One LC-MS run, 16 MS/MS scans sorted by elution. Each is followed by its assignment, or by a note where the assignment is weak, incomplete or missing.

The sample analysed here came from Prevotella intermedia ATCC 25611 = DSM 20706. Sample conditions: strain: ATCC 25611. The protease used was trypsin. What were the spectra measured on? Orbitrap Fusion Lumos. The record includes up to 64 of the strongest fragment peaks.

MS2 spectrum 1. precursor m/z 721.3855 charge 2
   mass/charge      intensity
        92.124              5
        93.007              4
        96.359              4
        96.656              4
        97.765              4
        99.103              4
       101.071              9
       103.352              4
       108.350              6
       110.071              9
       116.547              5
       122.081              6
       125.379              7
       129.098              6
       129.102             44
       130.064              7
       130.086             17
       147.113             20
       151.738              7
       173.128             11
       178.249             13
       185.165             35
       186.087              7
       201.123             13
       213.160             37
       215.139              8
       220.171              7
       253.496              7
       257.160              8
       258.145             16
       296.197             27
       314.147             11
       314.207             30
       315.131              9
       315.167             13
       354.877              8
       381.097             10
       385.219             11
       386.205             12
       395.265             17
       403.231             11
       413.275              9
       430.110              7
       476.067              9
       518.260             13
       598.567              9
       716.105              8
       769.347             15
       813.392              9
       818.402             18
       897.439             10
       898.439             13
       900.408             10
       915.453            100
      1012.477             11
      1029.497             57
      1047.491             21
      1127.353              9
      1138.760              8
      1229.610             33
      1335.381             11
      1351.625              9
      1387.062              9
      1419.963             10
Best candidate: VLTVNPNN(+0.98)ENAKK (confidence 35%) or VLTVNPNNEN(+0.98)AKK (confidence 35%) or VLTVNPN(+0.98)NENAKK (confidence 20%)
Localization is not certain.
Neutral mass: 1440.756 Da
What each peak is (best match):
  147.113 y1 +K
  818.402 y7
  915.453 y8 +P
  1029.497 y9 +N
  1229.610 y11 +TV
  213.160 b2 +VL
  314.207 b3 +T
  413.275 b4 +V
  129.102 y1-H2O
  130.086 y1-NH3
  897.439 y8-H2O
  1012.477 y9-NH3
  296.197 b3-H2O
  395.265 b4-H2O
  185.165 a2
  173.128 int. TV-CO
  186.087 int. NA
  201.123 int. TV
  215.139 int. LT
  315.131 int. ENA
  315.167 int. TVN

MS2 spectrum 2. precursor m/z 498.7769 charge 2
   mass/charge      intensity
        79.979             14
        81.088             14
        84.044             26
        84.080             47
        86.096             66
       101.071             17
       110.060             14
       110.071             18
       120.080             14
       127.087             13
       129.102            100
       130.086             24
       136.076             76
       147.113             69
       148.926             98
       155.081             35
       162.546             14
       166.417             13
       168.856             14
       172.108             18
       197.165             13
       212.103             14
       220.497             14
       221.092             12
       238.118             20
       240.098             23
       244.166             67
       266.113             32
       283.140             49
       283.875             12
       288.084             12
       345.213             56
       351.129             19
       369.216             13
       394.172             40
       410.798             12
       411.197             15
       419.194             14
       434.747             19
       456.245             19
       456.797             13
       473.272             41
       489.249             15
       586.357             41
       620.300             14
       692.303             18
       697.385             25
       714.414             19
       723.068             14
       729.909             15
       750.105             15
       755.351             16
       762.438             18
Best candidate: (+26.02)-QQQIQTPK (confidence 85%)
Modifications: an acetaldehyde adduct on the N-terminus; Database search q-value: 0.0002; Neutral mass: 995.539 Da; Order not shown by the fragments: none
What each peak is:
  147.113 y1 +K
  244.166 y2 +P
  345.213 y3 +T
  473.272 y4 +Q
  586.357 y5 +I
  714.414 y6 +Q
  155.081 b1 +(+26.02)-Q
  283.140 b2 +Q
  411.197 b3 +Q
  129.102 y1-H2O
  130.086 y1-NH3
  456.245 y4-NH3
  697.385 y6-NH3
  266.113 b2-NH3
  394.172 b3-NH3
  127.087 a1
  84.044 imm Q-NH3
  84.080 imm K-NH3
  86.096 imm L/I
  101.071 imm Q

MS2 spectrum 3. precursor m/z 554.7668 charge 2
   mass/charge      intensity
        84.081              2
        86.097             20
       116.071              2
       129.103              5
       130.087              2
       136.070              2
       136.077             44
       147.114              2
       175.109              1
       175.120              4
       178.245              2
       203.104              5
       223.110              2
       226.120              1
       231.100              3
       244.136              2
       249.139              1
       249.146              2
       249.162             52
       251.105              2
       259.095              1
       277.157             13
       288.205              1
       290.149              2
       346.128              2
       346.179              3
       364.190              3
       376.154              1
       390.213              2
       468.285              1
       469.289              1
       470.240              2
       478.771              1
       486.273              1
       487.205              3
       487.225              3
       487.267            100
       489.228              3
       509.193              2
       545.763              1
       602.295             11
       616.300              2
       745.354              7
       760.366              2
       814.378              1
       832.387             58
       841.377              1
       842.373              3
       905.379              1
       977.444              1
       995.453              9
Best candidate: LYSE(+14.02)DPGSAR (confidence 90%)
Modifications: methylation on E4; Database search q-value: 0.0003; Neutral mass: 1107.519 Da; Order not shown by the fragments: G7-A9
What each peak is:
  175.120 y1 +R
  390.213 y4 +GSA
  487.267 y5 +P
  244.136 y5^2+
  602.295 y6 +D
  745.354 y7 +E(+14.02)
  832.387 y8 +S
  995.453 y9 +Y
  277.157 b2 +LY
  364.190 b3 +S
  470.240 y5-NH3
  814.378 y8-H2O
  977.444 y9-H2O
  489.228 y9-H2O^2+
  346.179 b3-H2O
  249.162 a2
  545.763 parent-H2O^2+
  203.104 int. SE(+14.02)-CO
  223.110 int. YS-CO
  231.100 int. SE(+14.02)
  251.105 int. YS
  259.095 int. E(+14.02)D
  346.128 int. SE(+14.02)D
  509.193 int. YSE(+14.02)D
  86.097 imm L/I
  136.077 imm Y

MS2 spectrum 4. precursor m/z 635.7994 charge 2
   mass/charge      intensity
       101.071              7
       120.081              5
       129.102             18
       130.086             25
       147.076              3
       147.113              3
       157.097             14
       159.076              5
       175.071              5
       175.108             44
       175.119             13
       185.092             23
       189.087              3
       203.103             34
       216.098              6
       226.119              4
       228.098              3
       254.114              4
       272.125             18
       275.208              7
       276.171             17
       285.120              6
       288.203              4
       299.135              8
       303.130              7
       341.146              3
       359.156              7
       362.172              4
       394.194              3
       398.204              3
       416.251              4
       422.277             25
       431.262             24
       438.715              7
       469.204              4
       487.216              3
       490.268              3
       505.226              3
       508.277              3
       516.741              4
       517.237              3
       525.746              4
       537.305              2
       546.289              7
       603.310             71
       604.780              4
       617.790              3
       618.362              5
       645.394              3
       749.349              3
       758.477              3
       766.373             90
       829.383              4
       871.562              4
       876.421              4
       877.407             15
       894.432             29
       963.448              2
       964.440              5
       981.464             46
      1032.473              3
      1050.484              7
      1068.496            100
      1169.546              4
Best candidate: TTSSQYGDE(+14.02)LR (confidence 90%)
Modifications: methylation on E9; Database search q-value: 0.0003; Neutral mass: 1269.584 Da; Order not shown by the fragments: none
What each peak is:
  175.119 y1 +R
  288.203 y2 +L
  431.262 y3 +E(+14.02)
  546.289 y4 +D
  603.310 y5 +G
  766.373 y6 +Y
  894.432 y7 +Q
  981.464 y8 +S
  1068.496 y9 +S
  1169.546 y10 +T
  203.103 b2 +TT
  505.226 b5 +SSQ
  749.349 y6-NH3
  876.421 y7-H2O
  877.407 y7-NH3
  438.715 y7-H2O^2+
  963.448 y8-H2O
  964.440 y8-NH3
  1050.484 y9-H2O
  525.746 y9-H2O^2+
  185.092 b2-H2O
  272.125 b3-H2O
  359.156 b4-H2O
  487.216 b5-H2O
  175.108 a2
  147.076 int. SS-CO
  175.071 int. SS
  189.087 int. TS
  216.098 int. SQ
  285.120 int. SSQ-H2O
  303.130 int. SSQ
  101.071 imm Q

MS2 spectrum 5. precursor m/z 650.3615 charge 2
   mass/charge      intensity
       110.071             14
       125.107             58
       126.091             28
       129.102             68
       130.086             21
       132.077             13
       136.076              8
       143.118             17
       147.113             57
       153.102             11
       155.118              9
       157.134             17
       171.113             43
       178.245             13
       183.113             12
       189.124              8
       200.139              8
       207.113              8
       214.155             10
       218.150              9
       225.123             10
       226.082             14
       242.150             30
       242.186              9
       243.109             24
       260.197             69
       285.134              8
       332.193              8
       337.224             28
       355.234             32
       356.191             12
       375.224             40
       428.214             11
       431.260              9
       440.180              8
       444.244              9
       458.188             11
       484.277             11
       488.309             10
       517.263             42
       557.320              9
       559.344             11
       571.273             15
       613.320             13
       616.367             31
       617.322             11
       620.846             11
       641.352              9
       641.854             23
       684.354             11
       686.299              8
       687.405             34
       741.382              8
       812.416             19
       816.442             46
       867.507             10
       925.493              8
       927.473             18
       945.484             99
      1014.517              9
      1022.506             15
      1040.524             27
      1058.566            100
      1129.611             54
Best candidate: (+42.01)-KAIEEAGAIDLK (confidence 90%)
Modifications: acetylation on the N-terminus; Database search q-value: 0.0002; Neutral mass: 1298.708 Da; Order not shown by the fragments: none
What each peak is:
  147.113 y1 +K
  260.197 y2 +L
  375.224 y3 +D
  488.309 y4 +I
  559.344 y5 +A
  616.367 y6 +G
  687.405 y7 +A
  816.442 y8 +E
  945.484 y9 +E
  1058.566 y10 +I
  1129.611 y11 +A
  171.113 b1 +(+42.01)-K
  242.150 b2 +A
  355.234 b3 +I
  484.277 b4 +E
  613.320 b5 +E
  684.354 b6 +A
  741.382 b7 +G
  812.416 b8 +A
  925.493 b9 +I
  1040.524 b10 +D
  129.102 y1-H2O
  130.086 y1-NH3
  242.186 y2-H2O
  927.473 y9-H2O
  225.123 b2-NH3
  337.224 b3-H2O
  143.118 a1
  214.155 a2
  641.352 parent-H2O^2+
  641.854 parent-NH3^2+

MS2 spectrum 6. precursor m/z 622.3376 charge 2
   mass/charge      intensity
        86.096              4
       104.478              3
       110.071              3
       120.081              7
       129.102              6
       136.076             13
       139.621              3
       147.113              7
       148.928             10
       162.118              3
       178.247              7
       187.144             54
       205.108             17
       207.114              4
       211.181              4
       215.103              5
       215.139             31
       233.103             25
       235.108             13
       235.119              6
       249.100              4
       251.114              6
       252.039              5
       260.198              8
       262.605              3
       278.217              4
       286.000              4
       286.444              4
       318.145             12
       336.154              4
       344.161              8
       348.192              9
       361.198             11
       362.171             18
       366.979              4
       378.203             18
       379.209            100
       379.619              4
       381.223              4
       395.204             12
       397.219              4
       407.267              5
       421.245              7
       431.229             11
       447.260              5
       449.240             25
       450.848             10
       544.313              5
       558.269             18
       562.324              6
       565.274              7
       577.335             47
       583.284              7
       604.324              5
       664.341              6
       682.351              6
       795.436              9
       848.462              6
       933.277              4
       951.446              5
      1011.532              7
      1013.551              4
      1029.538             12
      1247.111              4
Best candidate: TIYAIVADPH(+15.99)K (confidence 45%) or TIYAIVADP(+15.99)HK (confidence 25%)
Localization is not certain.
Neutral mass: 1242.661 Da
What each peak is (best match):
  147.113 y1 +K
  397.219 y3 +PH(+15.99)
  583.284 y5 +AD
  682.351 y6 +V
  795.436 y7 +I
  1029.538 y9 +YA
  215.139 b2 +TI
  378.203 b3 +Y
  449.240 b4 +A
  562.324 b5 +I
  129.102 y1-H2O
  379.209 y3-H2O
  565.274 y5-H2O
  664.341 y6-H2O
  848.462 y8-H2O
  1011.532 y9-H2O
  431.229 b4-H2O
  544.313 b5-H2O
  187.144 a2
  421.245 a4
  348.192 int. IYA
  447.260 int. YAIV
  86.096 imm L/I
  110.071 imm H
  136.076 imm Y

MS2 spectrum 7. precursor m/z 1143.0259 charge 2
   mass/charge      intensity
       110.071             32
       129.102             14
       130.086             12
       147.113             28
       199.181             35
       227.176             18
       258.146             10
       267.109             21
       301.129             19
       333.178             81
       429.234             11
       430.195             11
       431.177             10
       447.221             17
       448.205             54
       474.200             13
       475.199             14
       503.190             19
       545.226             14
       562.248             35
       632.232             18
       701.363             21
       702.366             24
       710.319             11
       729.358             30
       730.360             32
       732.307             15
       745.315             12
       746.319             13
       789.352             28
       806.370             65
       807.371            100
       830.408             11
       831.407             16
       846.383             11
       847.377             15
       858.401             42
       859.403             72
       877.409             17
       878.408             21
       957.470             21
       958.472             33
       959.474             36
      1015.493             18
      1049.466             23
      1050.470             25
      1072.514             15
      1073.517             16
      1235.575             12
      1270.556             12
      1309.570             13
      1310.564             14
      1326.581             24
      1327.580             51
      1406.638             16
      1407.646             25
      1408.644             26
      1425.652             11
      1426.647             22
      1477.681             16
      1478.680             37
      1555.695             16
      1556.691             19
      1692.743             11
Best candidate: unassigned
Neutral mass: 2284.037 Da

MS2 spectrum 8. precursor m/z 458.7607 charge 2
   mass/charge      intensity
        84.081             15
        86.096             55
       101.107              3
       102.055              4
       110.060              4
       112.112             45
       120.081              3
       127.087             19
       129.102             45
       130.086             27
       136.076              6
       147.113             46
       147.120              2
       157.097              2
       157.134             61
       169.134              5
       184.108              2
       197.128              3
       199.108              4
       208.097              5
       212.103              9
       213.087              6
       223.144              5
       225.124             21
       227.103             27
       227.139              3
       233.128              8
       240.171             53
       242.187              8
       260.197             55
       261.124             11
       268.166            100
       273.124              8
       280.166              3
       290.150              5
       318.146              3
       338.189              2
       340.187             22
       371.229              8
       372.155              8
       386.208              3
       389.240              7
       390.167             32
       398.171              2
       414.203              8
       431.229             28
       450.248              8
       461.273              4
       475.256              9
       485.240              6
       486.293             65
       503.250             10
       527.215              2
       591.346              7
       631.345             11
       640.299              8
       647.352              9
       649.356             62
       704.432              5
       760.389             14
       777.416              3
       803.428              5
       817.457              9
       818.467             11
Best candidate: (+26.02)-IQYPELK (confidence 90%)
Modifications: an acetaldehyde adduct on the N-terminus; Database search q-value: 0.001; Neutral mass: 915.507 Da; Order not shown by the fragments: none
What each peak is:
  147.113 y1 +K
  260.197 y2 +L
  389.240 y3 +E
  486.293 y4 +P
  649.356 y5 +Y
  777.416 y6 +Q
  268.166 b2 +(+26.02)-IQ
  431.229 b3 +Y
  129.102 y1-H2O
  130.086 y1-NH3
  242.187 y2-H2O
  371.229 y3-H2O
  631.345 y5-H2O
  760.389 y6-NH3
  414.203 b3-NH3
  640.299 b5-NH3
  112.112 a1
  240.171 a2
  450.248 parent-NH3^2+
  199.108 int. PE-CO
  227.103 int. PE
  233.128 int. YP-CO
  261.124 int. YP
  340.187 int. PEL
  372.155 int. YPE-H2O
  390.167 int. YPE
  503.250 int. YPEL
  84.081 imm K-NH3
  86.096 imm L/I
  101.107 imm K
  102.055 imm E
  136.076 imm Y

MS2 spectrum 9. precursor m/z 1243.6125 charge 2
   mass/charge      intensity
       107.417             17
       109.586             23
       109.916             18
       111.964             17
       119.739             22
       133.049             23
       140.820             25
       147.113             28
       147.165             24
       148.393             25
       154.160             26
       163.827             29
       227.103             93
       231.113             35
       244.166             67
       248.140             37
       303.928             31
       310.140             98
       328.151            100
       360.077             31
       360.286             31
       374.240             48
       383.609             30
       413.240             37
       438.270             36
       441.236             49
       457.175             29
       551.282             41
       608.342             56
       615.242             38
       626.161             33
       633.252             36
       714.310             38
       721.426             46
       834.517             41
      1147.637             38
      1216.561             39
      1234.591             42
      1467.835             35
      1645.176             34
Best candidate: QFSEGTVC(+57.02)ADDKGQQILSFNIK at M+1 (confidence 90%)
Modifications: carbamidomethylation on C8; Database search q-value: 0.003; Neutral mass: 2485.210 Da (M+1 peak); Order not shown by the fragments: Q1-K12, G13-Q15, S18-F19, N20-I21
What each peak is:
  147.113 y1 +K
  374.240 y3 +NI
  608.342 y5 +SF
  721.426 y6 +L
  834.517 y7 +I
  1147.637 y10 +GQQ
  633.252 b6-NH3
  248.140 a2
  1234.591 parent-NH3^2+

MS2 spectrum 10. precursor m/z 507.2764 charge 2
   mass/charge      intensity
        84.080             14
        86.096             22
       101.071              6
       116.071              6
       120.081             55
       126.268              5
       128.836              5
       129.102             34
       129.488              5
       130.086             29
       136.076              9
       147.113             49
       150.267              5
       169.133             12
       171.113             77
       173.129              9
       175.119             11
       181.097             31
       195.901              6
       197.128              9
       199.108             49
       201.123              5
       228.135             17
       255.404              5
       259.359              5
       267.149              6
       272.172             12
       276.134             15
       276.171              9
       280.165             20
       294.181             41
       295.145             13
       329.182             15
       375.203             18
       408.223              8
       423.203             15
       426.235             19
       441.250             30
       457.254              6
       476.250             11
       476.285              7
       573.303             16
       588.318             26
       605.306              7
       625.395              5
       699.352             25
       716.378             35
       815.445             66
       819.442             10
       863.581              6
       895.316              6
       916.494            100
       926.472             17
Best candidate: PTVQFFFK (confidence 99%)
Modifications: none; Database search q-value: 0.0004; Neutral mass: 1012.538 Da; Order not shown by the fragments: none
What each peak is:
  147.113 y1 +K
  294.181 y2 +F
  441.250 y3 +F
  588.318 y4 +F
  716.378 y5 +Q
  815.445 y6 +V
  408.223 y6^2+
  916.494 y7 +T
  199.108 b2 +PT
  426.235 b4 +VQ
  573.303 b5 +F
  129.102 y1-H2O
  130.086 y1-NH3
  276.171 y2-H2O
  699.352 y5-NH3
  181.097 b2-H2O
  280.165 b3-H2O
  171.113 a2
  173.129 int. TV-CO
  201.123 int. TV
  228.135 int. VQ
  267.149 int. FF-CO
  276.134 int. QF
  295.145 int. FF
  329.182 int. TVQ
  375.203 int. VQF
  423.203 int. QFF
  476.250 int. TVQF
  84.080 imm K-NH3
  101.071 imm Q
  120.081 imm F

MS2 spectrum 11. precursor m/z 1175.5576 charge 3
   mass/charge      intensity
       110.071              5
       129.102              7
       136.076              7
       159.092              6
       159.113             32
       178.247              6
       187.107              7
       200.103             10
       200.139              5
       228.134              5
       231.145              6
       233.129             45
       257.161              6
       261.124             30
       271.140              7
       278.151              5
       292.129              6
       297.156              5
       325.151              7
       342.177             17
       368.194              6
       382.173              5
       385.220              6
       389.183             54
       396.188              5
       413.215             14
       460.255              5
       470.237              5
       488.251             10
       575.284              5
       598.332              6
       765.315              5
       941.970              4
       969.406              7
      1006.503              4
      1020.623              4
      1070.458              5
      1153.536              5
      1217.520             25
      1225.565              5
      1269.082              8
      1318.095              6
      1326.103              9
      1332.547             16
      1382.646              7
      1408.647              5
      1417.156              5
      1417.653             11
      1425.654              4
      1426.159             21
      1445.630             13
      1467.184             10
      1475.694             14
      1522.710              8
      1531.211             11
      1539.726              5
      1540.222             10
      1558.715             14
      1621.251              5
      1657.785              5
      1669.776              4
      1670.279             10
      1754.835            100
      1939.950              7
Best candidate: YKDYEEGMRAAAQAGKPVLLDFTGFGC(+57.02)VNC(+57.02)R at M+1 (confidence 90%)
Modifications: carbamidomethylation on C27 and carbamidomethylation on C30; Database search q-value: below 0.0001; Neutral mass: 3523.651 Da (M+1 peak); Order not shown by the fragments: Y1-A14, G24-F25, G26-R31
What each peak is:
  765.315 y6
  969.406 y8 +GF
  1070.458 y9 +T
  1217.520 y10 +F
  1332.547 y11 +D
  1445.630 y12 +L
  1558.715 y13 +L
  1657.785 y14 +V
  1754.835 y15 +P
  941.970 y16^2+ +K
  1939.950 y17 +G
  389.183 b3-H2O
  257.161 int. AGK
  271.140 int. AAQ
  342.177 int. AAAQ
  385.220 int. QAGK
  136.076 imm Y

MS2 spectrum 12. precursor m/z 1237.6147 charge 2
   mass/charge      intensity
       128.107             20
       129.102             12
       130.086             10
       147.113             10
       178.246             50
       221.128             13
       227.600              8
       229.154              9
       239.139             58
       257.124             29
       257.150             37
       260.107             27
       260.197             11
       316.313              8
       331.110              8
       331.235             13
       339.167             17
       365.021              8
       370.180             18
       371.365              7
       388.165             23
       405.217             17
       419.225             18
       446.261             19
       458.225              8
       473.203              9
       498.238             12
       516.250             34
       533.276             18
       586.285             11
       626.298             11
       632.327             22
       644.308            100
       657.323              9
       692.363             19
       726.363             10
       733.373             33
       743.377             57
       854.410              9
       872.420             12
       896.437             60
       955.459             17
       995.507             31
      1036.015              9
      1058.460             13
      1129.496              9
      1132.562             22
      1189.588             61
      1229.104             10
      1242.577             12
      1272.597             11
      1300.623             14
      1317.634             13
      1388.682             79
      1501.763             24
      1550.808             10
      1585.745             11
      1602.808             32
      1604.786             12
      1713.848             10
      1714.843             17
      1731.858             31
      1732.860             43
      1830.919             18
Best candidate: (+42.01)-LTMQQVETIAQGHVYTGEDALK (confidence 85%)
Modifications: acetylation on the N-terminus; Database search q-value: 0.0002; Neutral mass: 2473.215 Da; Order not shown by the fragments: L1-T2, M3-Q4, G17-E18
What each peak is:
  147.113 y1 +K
  260.197 y2 +L
  331.235 y3 +A
  446.261 y4 +D
  632.327 y6 +GE
  733.373 y7 +T
  896.437 y8 +Y
  995.507 y9 +V
  1132.562 y10 +H
  1189.588 y11 +G
  1317.634 y12 +Q
  1388.682 y13 +A
  1501.763 y14 +I
  1602.808 y15 +T
  1731.858 y16 +E
  1830.919 y17 +V
  257.150 b2 +(+42.01)-LT
  516.250 b4 +MQ
  644.308 b5 +Q
  743.377 b6 +V
  872.420 b7 +E
  129.102 y1-H2O
  130.086 y1-NH3
  1300.623 y12-NH3
  1713.848 y16-H2O
  1714.843 y16-NH3
  239.139 b2-H2O
  370.180 b3-H2O
  498.238 b4-H2O
  626.298 b5-H2O
  854.410 b7-H2O
  955.459 b8-H2O
  128.107 a1
  229.154 a2
  1229.104 parent-NH3^2+
  257.124 int. QQ
  260.107 int. MQ
  388.165 int. MQQ
  458.225 int. QVET
  1732.860 y16 isotope

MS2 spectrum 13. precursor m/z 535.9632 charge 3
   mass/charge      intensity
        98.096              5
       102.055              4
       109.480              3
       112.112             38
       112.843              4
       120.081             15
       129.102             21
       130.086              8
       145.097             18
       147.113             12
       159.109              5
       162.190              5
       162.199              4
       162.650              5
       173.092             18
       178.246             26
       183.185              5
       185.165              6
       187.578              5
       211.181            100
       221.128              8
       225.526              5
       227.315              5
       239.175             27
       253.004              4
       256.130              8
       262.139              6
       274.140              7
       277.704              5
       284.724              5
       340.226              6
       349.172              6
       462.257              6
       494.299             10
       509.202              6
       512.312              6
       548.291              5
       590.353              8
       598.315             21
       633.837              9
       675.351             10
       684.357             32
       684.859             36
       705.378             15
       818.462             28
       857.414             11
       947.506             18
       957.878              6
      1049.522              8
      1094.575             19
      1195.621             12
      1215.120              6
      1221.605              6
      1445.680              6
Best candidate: (+26.02)-VITATFELDKLSDK (confidence 80%)
Neutral mass: 1604.868 Da
What each peak is:
  147.113 y1 +K
  262.139 y2 +D
  349.172 y3 +S
  462.257 y4 +L
  590.353 y5 +K
  705.378 y6 +D
  818.462 y7 +L
  947.506 y8 +E
  1094.575 y9 +F
  1195.621 y10 +T
  598.315 y10^2+
  633.837 y11^2+ +A
  684.357 y12^2+ +T
  239.175 b2 +(+26.02)-VI
  340.226 b3 +T
  512.312 b5 +AT
  129.102 y1-H2O
  130.086 y1-NH3
  675.351 y12-H2O^2+
  494.299 b5-H2O
  98.096 a1
  211.181 a2
  145.097 int. TA-CO
  173.092 int. TA
  256.130 int. TAT-H2O
  274.140 int. TAT
  102.055 imm E
  120.081 imm F
  684.859 y12^2+ isotope

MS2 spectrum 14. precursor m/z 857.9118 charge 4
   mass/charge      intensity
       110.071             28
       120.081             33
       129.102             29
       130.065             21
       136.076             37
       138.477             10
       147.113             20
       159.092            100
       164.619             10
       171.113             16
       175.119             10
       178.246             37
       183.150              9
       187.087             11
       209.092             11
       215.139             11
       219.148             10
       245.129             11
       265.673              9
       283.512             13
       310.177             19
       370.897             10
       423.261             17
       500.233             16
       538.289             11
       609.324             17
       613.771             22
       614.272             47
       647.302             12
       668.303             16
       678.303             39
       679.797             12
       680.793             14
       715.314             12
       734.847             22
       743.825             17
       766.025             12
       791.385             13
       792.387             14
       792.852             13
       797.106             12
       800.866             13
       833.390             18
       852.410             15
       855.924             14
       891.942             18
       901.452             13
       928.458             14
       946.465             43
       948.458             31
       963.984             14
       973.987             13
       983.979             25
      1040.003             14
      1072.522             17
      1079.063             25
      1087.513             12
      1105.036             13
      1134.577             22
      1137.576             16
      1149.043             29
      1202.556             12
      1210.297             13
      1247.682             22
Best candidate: FPSISDWIWSNQANAAQMKN(+0.98)DADKVADIYK at M+1 (confidence 70%) or FPSISDWIWSNQANAAQ(+0.98)MKNDADKVADIYK at M+1 (confidence 15%) or FPSISDWIWSNQAN(+0.98)AAQMKNDADKVADIYK at M+1 (confidence 5%)
Neutral mass: 3427.618 Da (M+1 peak)
What each peak is (best match):
  147.113 y1 +K
  310.177 y2 +Y
  423.261 y3 +I
  538.289 y4 +D
  609.324 y5 +A
  1137.576 y10
  855.924 y15^2+
  948.458 y17^2+ +NA
  983.979 y18^2+ +A
  1105.036 y20^2+ +NQ
  766.025 y21^3+ +S
  245.129 b2 +FP
  647.302 b6
  833.390 b7 +W
  946.465 b8 +I
  129.102 y1-H2O
  928.458 b8-H2O
  500.233 int. PSISD
  120.081 imm F
  136.076 imm Y
  159.092 imm W

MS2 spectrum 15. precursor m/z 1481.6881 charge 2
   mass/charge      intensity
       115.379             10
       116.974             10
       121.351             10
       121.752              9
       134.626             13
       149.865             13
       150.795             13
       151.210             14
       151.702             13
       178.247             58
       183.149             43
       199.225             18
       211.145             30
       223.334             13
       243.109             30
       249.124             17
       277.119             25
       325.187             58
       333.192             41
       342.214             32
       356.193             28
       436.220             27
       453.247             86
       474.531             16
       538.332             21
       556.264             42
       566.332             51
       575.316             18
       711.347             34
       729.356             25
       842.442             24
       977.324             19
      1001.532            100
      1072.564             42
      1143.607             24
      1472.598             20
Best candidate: EFPINQIPDDWEGM(+15.99)DAAPESLEKWK at M+1 (confidence 50%) or EFPINQIPDDW(+15.99)EGMDAAPESLEKWK at M+1 (confidence 5%)
Localization is not certain.
Neutral mass: 2961.362 Da (M+1 peak)
What each peak is (best match):
  333.192 y2 +WK
  277.119 b2 +EF
  729.356 b6
  842.442 b7 +I
  711.347 b6-H2O
  249.124 a2

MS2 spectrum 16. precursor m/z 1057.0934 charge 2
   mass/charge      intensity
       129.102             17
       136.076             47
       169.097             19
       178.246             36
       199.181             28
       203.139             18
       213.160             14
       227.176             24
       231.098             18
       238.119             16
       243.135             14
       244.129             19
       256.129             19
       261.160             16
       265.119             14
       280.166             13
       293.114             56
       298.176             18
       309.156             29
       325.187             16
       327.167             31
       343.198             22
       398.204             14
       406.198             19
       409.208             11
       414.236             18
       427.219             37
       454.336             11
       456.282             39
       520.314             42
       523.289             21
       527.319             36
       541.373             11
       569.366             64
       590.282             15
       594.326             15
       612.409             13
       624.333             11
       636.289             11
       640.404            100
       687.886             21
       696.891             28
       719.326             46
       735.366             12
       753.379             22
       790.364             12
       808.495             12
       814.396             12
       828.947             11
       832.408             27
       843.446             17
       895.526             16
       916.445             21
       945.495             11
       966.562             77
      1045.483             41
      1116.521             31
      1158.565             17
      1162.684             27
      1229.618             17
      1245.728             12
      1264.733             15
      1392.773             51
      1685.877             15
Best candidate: EKVVIAPASAPVTEYELIIA (confidence 85%)
Modifications: none; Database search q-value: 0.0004; Neutral mass: 2112.172 Da; Order not shown by the fragments: E1-V4, P7-A8, P11-V12, T13-E14, Y15-I18, I19-A20
What each peak is:
  203.139 y2 +IA
  456.282 b4
  569.366 b5 +I
  640.404 b6 +A
  808.495 b8 +PA
  895.526 b9 +S
  966.562 b10 +A
  1162.684 b12 +PV
  1392.773 b14 +TE
  696.891 b14^2+
  1245.728 b13-H2O
  687.886 b14-H2O^2+
  541.373 a5
  612.409 a6
  238.119 int. PAS-H2O
  256.129 int. PAS
  280.166 int. PVT-H2O
  298.176 int. PVT
  327.167 int. APAS
  406.198 int. YEL
  427.219 int. PVTE
  523.289 int. PASAPV
  590.282 int. PVTEY
  719.326 int. PVTEYE
  136.076 imm Y